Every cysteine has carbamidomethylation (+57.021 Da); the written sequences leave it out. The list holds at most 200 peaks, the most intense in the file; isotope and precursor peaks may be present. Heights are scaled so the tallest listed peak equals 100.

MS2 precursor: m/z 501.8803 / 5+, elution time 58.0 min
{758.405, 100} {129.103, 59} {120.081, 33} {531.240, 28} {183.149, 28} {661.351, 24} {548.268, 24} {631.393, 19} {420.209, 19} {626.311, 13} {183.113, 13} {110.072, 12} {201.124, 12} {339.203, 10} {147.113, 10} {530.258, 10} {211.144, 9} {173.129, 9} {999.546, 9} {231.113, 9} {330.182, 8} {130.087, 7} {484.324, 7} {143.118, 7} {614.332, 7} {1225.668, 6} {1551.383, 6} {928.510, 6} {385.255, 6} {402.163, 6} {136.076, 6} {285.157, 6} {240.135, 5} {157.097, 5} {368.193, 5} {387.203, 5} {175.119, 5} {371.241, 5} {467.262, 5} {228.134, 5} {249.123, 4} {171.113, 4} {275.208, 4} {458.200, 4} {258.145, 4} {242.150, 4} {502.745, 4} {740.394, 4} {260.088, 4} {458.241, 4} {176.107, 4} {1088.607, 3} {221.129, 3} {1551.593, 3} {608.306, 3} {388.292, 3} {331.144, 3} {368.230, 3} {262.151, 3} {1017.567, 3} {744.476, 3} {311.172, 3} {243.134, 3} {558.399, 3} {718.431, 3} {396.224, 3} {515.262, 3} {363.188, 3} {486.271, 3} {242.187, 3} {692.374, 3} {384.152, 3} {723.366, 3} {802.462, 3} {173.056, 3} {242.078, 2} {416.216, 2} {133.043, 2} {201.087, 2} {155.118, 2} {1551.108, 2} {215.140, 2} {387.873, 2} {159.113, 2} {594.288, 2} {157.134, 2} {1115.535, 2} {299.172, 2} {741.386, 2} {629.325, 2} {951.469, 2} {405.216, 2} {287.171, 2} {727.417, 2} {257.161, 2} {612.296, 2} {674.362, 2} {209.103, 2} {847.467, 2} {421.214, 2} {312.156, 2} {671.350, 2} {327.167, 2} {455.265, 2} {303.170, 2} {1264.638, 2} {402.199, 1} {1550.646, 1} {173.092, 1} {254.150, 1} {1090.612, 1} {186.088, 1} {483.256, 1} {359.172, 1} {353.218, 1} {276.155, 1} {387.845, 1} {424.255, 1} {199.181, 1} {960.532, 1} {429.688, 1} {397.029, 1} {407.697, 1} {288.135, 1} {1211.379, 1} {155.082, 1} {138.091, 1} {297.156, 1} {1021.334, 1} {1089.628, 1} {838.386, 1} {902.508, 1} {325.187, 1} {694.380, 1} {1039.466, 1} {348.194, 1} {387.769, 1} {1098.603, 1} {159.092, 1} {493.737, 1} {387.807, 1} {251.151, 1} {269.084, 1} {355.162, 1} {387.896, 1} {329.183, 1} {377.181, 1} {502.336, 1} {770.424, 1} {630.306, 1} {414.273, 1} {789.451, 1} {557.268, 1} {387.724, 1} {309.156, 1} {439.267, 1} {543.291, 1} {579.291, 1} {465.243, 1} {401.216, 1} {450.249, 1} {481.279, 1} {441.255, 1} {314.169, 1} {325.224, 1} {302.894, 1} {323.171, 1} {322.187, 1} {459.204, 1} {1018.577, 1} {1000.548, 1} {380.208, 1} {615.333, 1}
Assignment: EVTGKEPLIEAIHAGLECGIIKK - 90%
Modifications: only the fixed ones; Formula: C111H189N29O34S; Theoretical neutral mass: 2504.3672 Da; Precursor mass error: -0.8 ppm; Matched intensity: 19%; Backbone bonds with an ion: 11 of 22; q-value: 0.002
Peak identities:
147.113,y(1)
275.208,y(2)
388.292,y(3)
558.399,y(5)
718.431,y(6)
847.467,y(7)
1017.567,y(9)
1088.607,y(10)
1225.668,y(11)
258.145,b(5) 2+
741.386,b(7)
129.103,y(1)-H2O
130.087,y(1)-NH3
312.156,b(3)-H2O
626.311,b(6)-H2O
723.366,b(7)-H2O
201.124,a(2)
110.072,imm(H)
133.043,imm(C(cam))
1018.577,y(9) isotope
Looks chimeric with: GVFTVAGIPIQGSEK (3+, m/z 501.61): b(2) 157.097, y(2) 276.155, y(3) 363.188, b(4) 405.216, y(4) 420.209, y(5) 548.268, y(6) 661.351, y(7) 758.405, y(9) 928.510, y(10) 999.546

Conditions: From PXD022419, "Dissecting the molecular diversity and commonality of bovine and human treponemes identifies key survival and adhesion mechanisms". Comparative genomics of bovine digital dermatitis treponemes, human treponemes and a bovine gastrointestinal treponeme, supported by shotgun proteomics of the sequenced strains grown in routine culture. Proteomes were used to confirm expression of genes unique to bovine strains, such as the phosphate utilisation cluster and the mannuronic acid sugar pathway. Experimental condition: organism: Treponema phagedenis; material: cell pellet. Digestion: trypsin. The experiment used Q Exactive as its mass spectrometer.